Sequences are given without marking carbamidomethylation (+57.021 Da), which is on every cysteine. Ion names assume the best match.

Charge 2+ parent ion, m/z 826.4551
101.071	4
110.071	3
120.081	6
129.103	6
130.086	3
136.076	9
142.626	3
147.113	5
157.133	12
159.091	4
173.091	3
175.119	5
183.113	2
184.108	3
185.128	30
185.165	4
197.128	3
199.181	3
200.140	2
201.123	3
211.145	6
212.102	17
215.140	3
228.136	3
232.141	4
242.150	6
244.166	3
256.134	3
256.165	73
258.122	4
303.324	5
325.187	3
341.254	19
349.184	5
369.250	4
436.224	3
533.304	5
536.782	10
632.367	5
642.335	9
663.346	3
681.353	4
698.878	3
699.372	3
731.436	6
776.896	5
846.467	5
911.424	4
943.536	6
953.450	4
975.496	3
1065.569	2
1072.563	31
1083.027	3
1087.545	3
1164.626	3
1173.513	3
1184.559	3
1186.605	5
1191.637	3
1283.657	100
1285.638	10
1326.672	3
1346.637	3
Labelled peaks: 175.119 [y(1)], 349.184 [y(3)], 533.304 [y(5)], 632.367 [y(6)], 731.436 [y(7)], 846.467 [y(8)], 975.496 [y(9)], 1072.563 [y(10)], 536.782 [y(10)++], 1186.605 [y(11)], 1283.657 [y(12)], 642.335 [y(12)++], 698.878 [y(13)++], 185.128 [b(2)], 256.165 [b(3)], 369.250 [b(4)], 157.133 [a(2)], 341.254 [a(4)], 183.113 [int. IS-H2O], 184.108 [int. PN-CO], 201.123 [int. IS], 211.145 [int. IP], 212.102 [int. PN], 325.187 [int. IPN]
Candidates, best first:
1. IAAIPNPEDVVAISSR (prob. 99%)
PTMs: none
Chemical formula: C72H122N20O24
Share of listed intensity explained: 70%
Backbone bonds with an ion: 12 of 15
Observed mass: 1650.896 Da
Peptide ends: one end was not made by the enzyme

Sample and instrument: Digest: trypsin. Fragmented using HCD.